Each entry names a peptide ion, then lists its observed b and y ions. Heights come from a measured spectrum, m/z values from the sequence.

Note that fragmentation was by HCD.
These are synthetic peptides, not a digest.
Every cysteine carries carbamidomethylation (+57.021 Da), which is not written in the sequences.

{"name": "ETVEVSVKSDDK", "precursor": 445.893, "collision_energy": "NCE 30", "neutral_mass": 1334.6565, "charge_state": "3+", "masses": [147.113, 231.098, 262.140, 296.650, 346.185, 377.167, 389.701, 439.235, 464.199, 503.756, 553.290, 592.294, 691.362, 778.394, 877.463, 1006.505], "heights": [814, 44, 999, 31, 127, 72, 687, 640, 400, 705, 316, 591, 285, 760, 243, 86], "assignment": ["y1", "b2", "y2", "y5^2+", "y6^2+", "y3", "y7^2+", "y8^2+", "y4", "y9^2+", "y10^2+", "y5", "y6", "y7", "y8", "y9"]}

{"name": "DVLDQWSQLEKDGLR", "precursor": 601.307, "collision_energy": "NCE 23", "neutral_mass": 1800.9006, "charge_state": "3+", "masses": [175.119, 215.103, 294.677, 328.187, 345.224, 359.198, 415.740, 443.214, 460.251, 479.769, 523.285, 571.272, 588.346, 616.325, 671.836, 680.354, 717.389, 729.349, 737.868, 757.352, 794.410, 830.473, 843.944, 844.384, 958.532, 1045.564, 1231.643], "heights": [1, 284, 5, 56, 21, 7, 10, 24, 12, 11, 81, 12, 6, 159, 47, 160, 7, 30, 601, 10, 999, 5, 3, 1, 2, 7, 3], "assignment": ["y1", "b2", "y5^2+", "b3", "y3", "y6^2+", "y7^2+", "b4", "y4", "y8^2+", "y9^2+", "b5", "y5", "y10^2+", "b11^2+", "y11^2+", "y6", "b12^2+", "y12^2+", "b6", "y13^2+", "y7", "y14^2+", "b7", "y8", "y9", "y10"]}

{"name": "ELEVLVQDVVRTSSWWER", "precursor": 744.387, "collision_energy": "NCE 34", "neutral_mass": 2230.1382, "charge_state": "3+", "masses": [175.119, 243.134, 304.162, 372.177, 471.245, 490.241, 554.270, 584.329, 603.804, 653.339, 676.320, 710.852, 763.352, 774.881, 824.416, 850.384, 880.958, 930.492, 951.432, 995.013, 1051.555], "heights": [153, 166, 11, 142, 49, 22, 23, 12, 32, 233, 12, 115, 27, 459, 869, 29, 999, 496, 58, 423, 20], "assignment": ["y1", "b2", "y2", "b3", "b4", "y3", "y8^2+", "b5", "y9^2+", "y10^2+", "y4", "y11^2+", "y5", "y12^2+", "y13^2+", "y6", "y14^2+", "y15^2+", "y7", "y16^2+", "y17^2+"]}

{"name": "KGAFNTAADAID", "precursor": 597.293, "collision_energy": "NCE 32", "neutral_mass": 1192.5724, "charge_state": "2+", "masses": [134.045, 247.129, 257.161, 310.164, 318.166, 345.682, 381.201, 404.229, 438.714, 474.233, 518.272, 619.320, 690.357, 761.394, 876.421, 947.458, 1060.542], "heights": [60, 203, 11, 23, 6, 105, 58, 26, 134, 30, 29, 92, 153, 110, 545, 999, 15], "assignment": ["y1", "y2", "b3", "b6^2+", "y3", "b7^2+", "b8^2+", "b4", "b9^2+", "b10^2+", "b5", "b6", "b7", "b8", "b9", "b10", "b11"]}

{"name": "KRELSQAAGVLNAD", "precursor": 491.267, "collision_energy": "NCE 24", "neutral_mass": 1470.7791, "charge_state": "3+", "masses": [134.045, 205.082, 319.125, 371.714, 407.233, 432.209, 442.751, 471.262, 520.796, 577.338, 634.359, 669.878, 742.421, 813.458, 884.495, 941.516, 1040.585], "heights": [480, 220, 35, 9, 18, 13, 26, 156, 999, 550, 959, 627, 27, 17, 12, 29, 23], "assignment": ["y1", "y2", "y3", "b6^2+", "b7^2+", "y4", "b8^2+", "b9^2+", "b10^2+", "b11^2+", "b12^2+", "b13^2+", "b6", "b7", "b8", "b9", "b10"]}

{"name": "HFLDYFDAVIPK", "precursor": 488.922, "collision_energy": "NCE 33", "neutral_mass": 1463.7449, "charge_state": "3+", "masses": [147.113, 244.166, 285.135, 357.250, 395.229, 398.219, 456.318, 513.246, 527.355, 642.382, 676.309, 789.451, 823.377, 938.404, 1009.441], "heights": [138, 999, 227, 193, 16, 70, 78, 434, 148, 300, 474, 34, 36, 80, 42], "assignment": ["y1", "y2", "b2", "y3", "y7^2+", "b3", "y4", "b4", "y5", "y6", "b5", "y7", "b6", "b7", "b8"]}